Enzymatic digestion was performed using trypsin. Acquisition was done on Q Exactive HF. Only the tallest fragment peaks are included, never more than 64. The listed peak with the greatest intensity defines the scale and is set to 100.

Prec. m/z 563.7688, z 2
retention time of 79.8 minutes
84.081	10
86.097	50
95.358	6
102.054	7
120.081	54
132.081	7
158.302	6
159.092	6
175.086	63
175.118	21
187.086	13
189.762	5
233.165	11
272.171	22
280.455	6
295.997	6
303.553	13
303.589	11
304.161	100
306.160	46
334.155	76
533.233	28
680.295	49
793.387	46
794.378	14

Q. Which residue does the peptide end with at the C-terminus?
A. Arginine, R.

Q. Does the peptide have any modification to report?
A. Yes, it carries deamidation on N7.

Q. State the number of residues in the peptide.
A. Residue count: 9.

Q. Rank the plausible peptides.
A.
* FWLFGGN(+0.98)ER	very strong

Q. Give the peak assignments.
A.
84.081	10 unknown
86.097	50 imm(L/I)
95.358	6 unknown
102.054	7 imm(E)
120.081	54 imm(F)
132.081	7 unknown
158.302	6 unknown
159.092	6 imm(W)
175.086	63 unknown
175.118	21 y1
187.086	13 unknown
189.762	5 unknown
233.165	11 unknown
272.171	22 unknown
280.455	6 unknown
295.997	6 unknown
303.553	13 unknown
303.589	11 unknown
304.161	100 y2
306.160	46 a2
334.155	76 b2
533.233	28 y5
680.295	49 y6
793.387	46 y7
794.378	14 unknown

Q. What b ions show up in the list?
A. b2.